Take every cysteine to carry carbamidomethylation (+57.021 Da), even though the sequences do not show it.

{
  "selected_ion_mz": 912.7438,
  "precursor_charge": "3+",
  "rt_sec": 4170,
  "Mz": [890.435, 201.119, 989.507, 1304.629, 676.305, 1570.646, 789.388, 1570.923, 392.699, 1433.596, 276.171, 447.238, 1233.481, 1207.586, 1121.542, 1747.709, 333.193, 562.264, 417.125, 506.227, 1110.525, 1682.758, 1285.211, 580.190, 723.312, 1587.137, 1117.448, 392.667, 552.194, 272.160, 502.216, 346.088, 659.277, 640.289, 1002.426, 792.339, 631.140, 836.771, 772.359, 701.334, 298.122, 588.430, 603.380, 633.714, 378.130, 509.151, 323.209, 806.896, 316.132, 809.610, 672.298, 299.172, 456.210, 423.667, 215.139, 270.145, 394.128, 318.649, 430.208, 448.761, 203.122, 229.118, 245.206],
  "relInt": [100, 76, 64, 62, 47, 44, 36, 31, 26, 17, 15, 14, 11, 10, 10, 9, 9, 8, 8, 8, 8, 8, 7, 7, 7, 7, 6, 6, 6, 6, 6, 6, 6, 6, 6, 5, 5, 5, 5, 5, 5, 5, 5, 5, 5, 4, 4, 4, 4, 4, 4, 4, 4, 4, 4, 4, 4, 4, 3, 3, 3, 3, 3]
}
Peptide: SIADDDYFKFDDPSMVTLNDNWK (secure)
Modified residues: none | Calculated mass: 2735.2061 Da | Mass error: +1.3 ppm | Explained intensity: 55% | Cleavages seen: 12 of 22 | Residues whose order the peaks leave open: S1-A3, D6-D11, S14-M15, W22-K23
Marked peaks: 333.19 y2; 447.24 y3; 562.26 y4; 676.31 y5; 789.39 y6; 890.44 y7; 989.51 y8; 1207.59 y10; 1304.63 y11; 272.16 b3; 502.22 b5; 659.28 b11++; 1747.71 b15; 430.21 y3-NH3; 772.36 y6-NH3; 701.33 y12-H2O++; 215.14 internal TL; 276.17 internal FK; 298.12 internal PSM-H2O; 316.13 internal PSM; 346.09 internal DDD; 378.13 internal FDD; 394.13 internal DDY; 417.13 internal ADDD; 506.23 internal KFDD; 509.15 internal DDDY

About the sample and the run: The sample material stems from Schistosoma mansoni. Conditions of this sample: material: esophageal fragment; time: adult, 45 days after mouse infection. The peptides result from digestion with trypsin.